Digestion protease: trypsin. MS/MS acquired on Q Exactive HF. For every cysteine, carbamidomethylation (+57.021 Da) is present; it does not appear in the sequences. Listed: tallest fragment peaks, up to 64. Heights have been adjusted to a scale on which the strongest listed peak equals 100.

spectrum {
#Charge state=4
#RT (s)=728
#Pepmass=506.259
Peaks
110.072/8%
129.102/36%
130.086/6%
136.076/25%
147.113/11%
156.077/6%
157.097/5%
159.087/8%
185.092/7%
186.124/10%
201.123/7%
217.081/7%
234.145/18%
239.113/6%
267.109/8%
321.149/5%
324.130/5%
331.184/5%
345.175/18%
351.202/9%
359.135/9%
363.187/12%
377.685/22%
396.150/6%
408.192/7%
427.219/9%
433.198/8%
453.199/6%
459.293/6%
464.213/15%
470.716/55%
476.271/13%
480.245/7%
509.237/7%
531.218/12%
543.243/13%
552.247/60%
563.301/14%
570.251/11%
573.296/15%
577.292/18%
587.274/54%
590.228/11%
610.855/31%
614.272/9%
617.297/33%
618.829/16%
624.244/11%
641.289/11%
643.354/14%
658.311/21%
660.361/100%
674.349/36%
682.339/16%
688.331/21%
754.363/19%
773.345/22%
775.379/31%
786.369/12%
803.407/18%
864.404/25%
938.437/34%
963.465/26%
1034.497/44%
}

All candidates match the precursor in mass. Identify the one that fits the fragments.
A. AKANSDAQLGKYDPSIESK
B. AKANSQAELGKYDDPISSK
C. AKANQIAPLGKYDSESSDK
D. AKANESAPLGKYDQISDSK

It is A, AKANSDAQLGKYDPSIESK. Matched b and y fragment ions: 12 for A, 2 for B, 1 for C and 2 for D.

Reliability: confident
Labelled peaks:
mz,ion
660.36,y(6)
587.27,b(6)
129.10,y(1)-18
674.35,y(12)-17^2+
938.44,y(8)
775.38,y(7)
136.08,immonium Y
658.31,b(7)
234.15,y(2)
345.18,y(3)-18
618.83,y(11)^2+
464.21,internal GKYD
563.30,y(5)
476.27,y(4)
786.37,b(8)
363.19,y(3)
147.11,y(1)
570.25,b(6)-17
641.29,b(7)-17
427.22,internal PSIE
130.09,y(1)-17
321.15,b(7)-17^2+